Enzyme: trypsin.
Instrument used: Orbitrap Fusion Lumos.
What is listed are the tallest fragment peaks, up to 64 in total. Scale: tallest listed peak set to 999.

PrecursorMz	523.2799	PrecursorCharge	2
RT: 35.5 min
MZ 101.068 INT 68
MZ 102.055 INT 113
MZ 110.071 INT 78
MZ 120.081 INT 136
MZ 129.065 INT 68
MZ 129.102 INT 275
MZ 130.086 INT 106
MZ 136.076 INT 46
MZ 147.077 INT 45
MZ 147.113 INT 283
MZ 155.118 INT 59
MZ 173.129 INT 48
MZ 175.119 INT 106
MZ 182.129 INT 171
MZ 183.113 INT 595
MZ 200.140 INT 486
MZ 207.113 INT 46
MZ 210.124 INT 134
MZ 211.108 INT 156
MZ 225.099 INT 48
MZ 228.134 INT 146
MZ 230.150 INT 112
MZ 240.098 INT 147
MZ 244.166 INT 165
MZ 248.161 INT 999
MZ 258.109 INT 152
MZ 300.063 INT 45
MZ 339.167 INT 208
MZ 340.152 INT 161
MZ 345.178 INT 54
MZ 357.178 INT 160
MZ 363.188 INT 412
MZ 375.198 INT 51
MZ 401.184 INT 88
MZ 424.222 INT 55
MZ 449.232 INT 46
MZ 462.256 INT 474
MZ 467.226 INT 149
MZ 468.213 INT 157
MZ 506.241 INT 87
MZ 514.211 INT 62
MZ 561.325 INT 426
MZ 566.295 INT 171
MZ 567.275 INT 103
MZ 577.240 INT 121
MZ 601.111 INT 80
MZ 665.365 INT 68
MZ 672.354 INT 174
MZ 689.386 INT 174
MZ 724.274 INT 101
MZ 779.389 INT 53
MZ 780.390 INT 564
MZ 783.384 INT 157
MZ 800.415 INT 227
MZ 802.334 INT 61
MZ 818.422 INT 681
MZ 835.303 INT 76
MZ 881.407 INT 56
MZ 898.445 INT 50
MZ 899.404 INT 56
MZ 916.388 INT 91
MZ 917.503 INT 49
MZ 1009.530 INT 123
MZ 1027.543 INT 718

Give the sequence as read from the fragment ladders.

The precursor ion (m/z 523.2799, charge 2+) has a neutral mass of 1044.545 Da.

From the C-terminus, the y series, with water plus one proton (19.018) as its origin:
y1 147.113: +128.095 = K
y2 248.161: +101.048 = T
y3 363.188: +115.027 = D
y4 462.256: +99.068 = V
y5 561.325: +99.069 = V
y6 689.386: +128.061 = Q
y7 818.422: +129.036 = E
y8 917.503: +99.081 = V
Last y ion to MH+: 128.05 = Q

b series | from N-terminus | start H+ (1.007):
b2 228.134: +227.127 = a gap that may be A + R, or L/I + N, or Q + V (this step gives no order)
b3 357.178: +129.044 = E

Assigned peptide QVEQVVDTK, theoretical mass 1044.545 Da.

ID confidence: high, 99%
Labelled peaks:
- immonium E, 102.055
- y1-H2O, 129.102
- y1-NH3, 130.086
- y1, 147.113
- a2, 200.140
- b2-H2O, 210.124
- b2-NH3, 211.108
- b2, 228.134
- y2-H2O, 230.150
- internal EQ-H2O, 240.098
- y2, 248.161
- internal EQ, 258.109
- b3-H2O, 339.167
- b3-NH3, 340.152
- y3-H2O, 345.178
- b3, 357.178
- y3, 363.188
- y4, 462.256
- b4-H2O, 467.226
- b4-NH3, 468.213
- y5, 561.325
- b5-H2O, 566.295
- b5-NH3, 567.275
- b6-H2O, 665.365
- y6-NH3, 672.354
- y6, 689.386
- b7-H2O, 780.390
- y7-H2O, 800.415
- y7, 818.422
- y8, 917.503